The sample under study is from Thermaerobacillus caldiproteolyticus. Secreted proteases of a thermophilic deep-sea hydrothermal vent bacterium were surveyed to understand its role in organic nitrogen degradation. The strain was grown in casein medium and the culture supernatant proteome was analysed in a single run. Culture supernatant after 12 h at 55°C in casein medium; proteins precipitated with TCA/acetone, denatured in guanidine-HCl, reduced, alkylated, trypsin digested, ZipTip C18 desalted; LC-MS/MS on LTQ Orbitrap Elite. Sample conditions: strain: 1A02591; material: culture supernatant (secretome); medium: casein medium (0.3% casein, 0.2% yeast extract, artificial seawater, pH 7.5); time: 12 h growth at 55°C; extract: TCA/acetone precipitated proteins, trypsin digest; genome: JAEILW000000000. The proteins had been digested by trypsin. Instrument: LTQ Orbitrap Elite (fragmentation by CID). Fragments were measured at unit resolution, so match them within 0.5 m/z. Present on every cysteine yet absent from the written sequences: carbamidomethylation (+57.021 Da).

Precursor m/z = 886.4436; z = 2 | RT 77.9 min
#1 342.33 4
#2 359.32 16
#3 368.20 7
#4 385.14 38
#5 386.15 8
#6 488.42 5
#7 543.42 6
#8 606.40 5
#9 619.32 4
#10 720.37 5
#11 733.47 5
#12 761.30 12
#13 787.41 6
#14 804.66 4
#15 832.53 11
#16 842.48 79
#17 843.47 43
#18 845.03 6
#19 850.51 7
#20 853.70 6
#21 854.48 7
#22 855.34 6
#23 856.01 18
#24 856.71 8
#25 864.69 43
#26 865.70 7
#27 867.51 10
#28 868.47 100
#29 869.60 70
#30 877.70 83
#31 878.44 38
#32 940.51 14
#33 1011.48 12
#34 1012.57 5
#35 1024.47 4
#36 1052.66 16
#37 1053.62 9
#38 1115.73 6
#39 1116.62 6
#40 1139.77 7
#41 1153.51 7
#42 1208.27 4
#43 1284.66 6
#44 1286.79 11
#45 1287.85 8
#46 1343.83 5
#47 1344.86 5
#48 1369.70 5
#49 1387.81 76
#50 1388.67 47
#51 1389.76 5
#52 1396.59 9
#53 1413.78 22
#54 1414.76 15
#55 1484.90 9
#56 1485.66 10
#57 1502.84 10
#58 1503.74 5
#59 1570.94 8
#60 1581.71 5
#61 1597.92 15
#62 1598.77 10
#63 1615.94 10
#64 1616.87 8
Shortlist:
#1 RIDTFQAGYTMEALR (confidence 99%)
Mods: none; Chemical formula: C77H122N22O24S; Theoretical neutral mass: 1770.8723 Da; Backbone bonds with an ion: 13 of 14; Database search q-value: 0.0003; Protein match: Uncharacterized protein (HNR31_000667, A0A7V9Z4S7); Organism: Thermaerobacillus caldiproteolyticus; Measured neutral mass: 1770.873 Da; Stretches of unproven order: G8-Y9
Peak assignments: 342.33 is y3-17, 359.32 is y3, 368.20 is b3-17, 385.14 is b3, 386.15 is b3 isotope, 488.42 is y4, 619.32 is y5, 720.37 is y6, 733.47 is a6, 761.30 is b6, 832.53 is b7, 877.70 is precursor-18^2+, 940.51 is y8, 1011.48 is y9, 1012.57 is y9 isotope, 1052.66 is b9, 1053.62 is b9 isotope, 1139.77 is y10, 1284.66 is b11, 1286.79 is y11, 1287.85 is y11 isotope, 1369.70 is y12-18, 1387.81 is y12, 1388.67 is y12 isotope, 1413.78 is b12, 1414.76 is b12 isotope, 1484.90 is b13, 1502.84 is y13, 1503.74 is y13 isotope, 1597.92 is b14, 1598.77 is b14 isotope, 1615.94 is y14, 1616.87 is y14 isotope